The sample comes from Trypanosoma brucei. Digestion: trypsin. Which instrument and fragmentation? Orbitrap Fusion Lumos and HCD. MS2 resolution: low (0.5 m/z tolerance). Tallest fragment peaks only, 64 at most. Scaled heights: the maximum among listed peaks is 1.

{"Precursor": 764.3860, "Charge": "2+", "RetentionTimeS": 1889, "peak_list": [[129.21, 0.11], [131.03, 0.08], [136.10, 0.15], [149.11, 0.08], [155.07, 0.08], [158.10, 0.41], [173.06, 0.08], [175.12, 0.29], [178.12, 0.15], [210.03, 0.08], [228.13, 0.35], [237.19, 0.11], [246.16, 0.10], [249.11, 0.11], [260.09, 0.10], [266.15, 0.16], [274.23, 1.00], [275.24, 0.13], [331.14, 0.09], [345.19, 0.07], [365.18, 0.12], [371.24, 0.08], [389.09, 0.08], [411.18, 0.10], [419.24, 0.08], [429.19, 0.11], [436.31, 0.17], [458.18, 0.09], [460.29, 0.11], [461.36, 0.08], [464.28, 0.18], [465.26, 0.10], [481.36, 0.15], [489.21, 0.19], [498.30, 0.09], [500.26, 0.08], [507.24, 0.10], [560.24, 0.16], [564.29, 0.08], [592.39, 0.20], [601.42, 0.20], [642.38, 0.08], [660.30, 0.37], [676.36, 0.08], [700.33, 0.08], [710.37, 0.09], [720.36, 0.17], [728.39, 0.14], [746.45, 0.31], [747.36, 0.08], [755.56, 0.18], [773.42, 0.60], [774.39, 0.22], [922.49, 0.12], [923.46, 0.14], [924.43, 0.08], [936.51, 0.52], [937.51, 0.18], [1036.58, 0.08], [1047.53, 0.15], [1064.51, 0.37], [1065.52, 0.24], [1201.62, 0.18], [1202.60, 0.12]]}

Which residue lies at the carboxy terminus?
Arginine, i.e. R.

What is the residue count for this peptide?
Peptide length = 13 residues.

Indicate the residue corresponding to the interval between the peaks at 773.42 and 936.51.
Difference 163.09, in line with tyrosine (Y) (residue mass 163.06).

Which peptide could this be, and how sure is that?
INVHQYPSEADVR
Est. probability: 99%

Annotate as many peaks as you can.
y1 (175.12); y2 (274.23); y4 (460.29); y6 (676.36); y7 (773.42); y8 (936.51); y9 (1064.51); y10 (1201.62); y10 2+ (601.42); b2 (228.13); b4 (464.28); b5 (592.39); y1-NH3 (158.10); y3-H2O (371.24); y9-NH3 (1047.53); b8-NH3 (922.49); a4 (436.31); a5 (564.29); Y immonium (136.10); y7 isotope (774.39); y8 isotope (937.51); y9 isotope (1065.52); y10 isotope (1202.60)

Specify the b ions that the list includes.
b2, b4 and b5.